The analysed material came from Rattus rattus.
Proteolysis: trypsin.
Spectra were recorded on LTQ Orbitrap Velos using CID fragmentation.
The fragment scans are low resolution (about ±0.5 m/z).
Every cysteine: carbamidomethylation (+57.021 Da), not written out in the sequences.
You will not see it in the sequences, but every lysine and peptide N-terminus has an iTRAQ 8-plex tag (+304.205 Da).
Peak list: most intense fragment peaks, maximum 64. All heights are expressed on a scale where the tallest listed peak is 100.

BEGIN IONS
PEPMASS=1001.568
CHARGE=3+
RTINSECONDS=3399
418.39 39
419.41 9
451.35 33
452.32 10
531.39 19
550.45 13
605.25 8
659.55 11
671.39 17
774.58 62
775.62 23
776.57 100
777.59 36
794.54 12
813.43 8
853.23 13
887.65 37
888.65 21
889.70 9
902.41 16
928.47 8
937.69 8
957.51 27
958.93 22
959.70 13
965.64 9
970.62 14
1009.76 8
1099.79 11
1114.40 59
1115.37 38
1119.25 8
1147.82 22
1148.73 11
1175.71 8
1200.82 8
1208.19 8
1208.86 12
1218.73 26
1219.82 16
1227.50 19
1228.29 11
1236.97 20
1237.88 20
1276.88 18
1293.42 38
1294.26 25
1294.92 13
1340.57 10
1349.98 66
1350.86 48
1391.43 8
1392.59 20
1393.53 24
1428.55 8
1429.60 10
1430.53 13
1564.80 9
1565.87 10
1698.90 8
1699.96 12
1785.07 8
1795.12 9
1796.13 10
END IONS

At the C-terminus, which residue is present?
Residue: lysine (K).

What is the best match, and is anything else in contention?
ILGADLIFACGETEKPEVK [0.99]

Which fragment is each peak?
y1+	451.35
y2+	550.45
y4+	776.57
y5+	1208.86
y5++	605.25
y9++	813.43
y10+	1785.07
y11++	928.47
y16++	1208.19
y17++	1236.97
y18++	1293.42
b1+	418.39
b2+	531.39
b4+	659.55
b5+	774.58
b6+	887.65
b8+	1147.82
b12+	1564.80
b14+	1795.12
b15++	1114.40
b17++	1227.50
b18++	1276.88
b9-H2O+	1200.82
b1+ iso1	419.41
y1+ iso1	452.32
b5+ iso1	775.62
y4+ iso1	777.59
b6+ iso1	888.65
b8+ iso1	1148.73
b12+ iso1	1565.87
b14+ iso1	1796.13

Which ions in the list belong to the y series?
y1, y2, y4, y5, y9, y10, y11, y16, y17 and y18.

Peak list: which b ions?
b1, b2, b4, b5, b6, b8, b12, b14, b15, b17 and b18.

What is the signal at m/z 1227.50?
You are looking at b17++ at m/z 1227.50, which corresponds to the first 17 residues (ILGADLIFACGETEKPE), charge 2+.

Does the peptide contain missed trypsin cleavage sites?
No missed cleavages.